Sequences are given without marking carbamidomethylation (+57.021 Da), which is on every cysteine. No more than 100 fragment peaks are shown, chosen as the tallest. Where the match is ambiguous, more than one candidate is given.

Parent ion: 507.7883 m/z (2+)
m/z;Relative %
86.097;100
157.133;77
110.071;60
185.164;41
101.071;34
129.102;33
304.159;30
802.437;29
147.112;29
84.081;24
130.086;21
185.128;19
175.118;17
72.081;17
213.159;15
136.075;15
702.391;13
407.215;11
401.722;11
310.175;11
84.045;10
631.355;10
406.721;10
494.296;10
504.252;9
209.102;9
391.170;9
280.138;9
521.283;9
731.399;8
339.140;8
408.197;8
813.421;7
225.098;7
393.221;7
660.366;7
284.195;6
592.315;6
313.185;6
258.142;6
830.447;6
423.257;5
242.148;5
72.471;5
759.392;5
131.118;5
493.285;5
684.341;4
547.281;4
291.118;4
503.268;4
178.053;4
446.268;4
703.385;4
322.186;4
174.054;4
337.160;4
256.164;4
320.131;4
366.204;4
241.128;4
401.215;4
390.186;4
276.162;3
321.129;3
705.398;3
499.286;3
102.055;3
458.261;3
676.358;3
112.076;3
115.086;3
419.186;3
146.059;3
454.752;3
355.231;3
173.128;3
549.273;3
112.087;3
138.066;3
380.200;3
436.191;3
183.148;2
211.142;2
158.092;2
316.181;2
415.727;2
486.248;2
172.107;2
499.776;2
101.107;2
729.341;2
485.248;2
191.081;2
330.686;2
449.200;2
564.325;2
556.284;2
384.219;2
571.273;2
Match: ALQAHALYK (almost certain)
Mods: none
Monoisotopic mass: 1013.5658 Da
Precursor error: -3.7 ppm
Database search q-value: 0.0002
Measured neutral mass: 1013.562 Da
Order not shown by the fragments: A1-L2
Peak labels: 147.112 (y1 +K); 310.175 (y2 +Y); 423.257 (y3 +L); 494.296 (y4 +A); 631.355 (y5 +H); 316.181 (y5²⁺); 702.391 (y6 +A); 830.447 (y7 +Q); 415.727 (y7²⁺); 185.128 (b2 +AL); 313.185 (b3 +Q); 384.219 (b4 +A); 521.283 (b5 +H); 592.315 (b6 +A); 705.398 (b7 +L); 129.102 (y1-H2O); 130.086 (y1-NH3); 813.421 (y7-NH3); 407.215 (y7-NH3²⁺); 503.268 (b5-H2O); 504.252 (b5-NH3); 157.133 (a2); 493.285 (a5); 564.325 (a6); 209.102 (int. AH); 242.148 (int. LQ); 280.138 (int. AHA); 322.186 (int. HAL); 337.160 (int. QAH); 393.221 (int. AHAL); 408.197 (int. QAHA); 485.248 (int. HALY); 84.045 (imm. Q-NH3); 84.081 (imm. K-NH3); 86.097 (imm. L/I); 101.071 (imm. Q); 101.107 (imm. K); 110.071 (imm. H); 136.075 (imm. Y)
Probable second peptide in the scan: VIAALKDER/2 at m/z 507.80, with 175.118 (y1); 213.159 (b2); 284.195 (b3); 304.159 (y2); 355.231 (b4); 419.186 (y3); 547.281 (y4); 660.366 (y5); 731.399 (y6); 802.437 (y7)

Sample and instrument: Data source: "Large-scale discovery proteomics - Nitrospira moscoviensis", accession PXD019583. Origin (species): Nitrospira moscoviensis. Digest: trypsin. What were the spectra measured on? Q Exactive.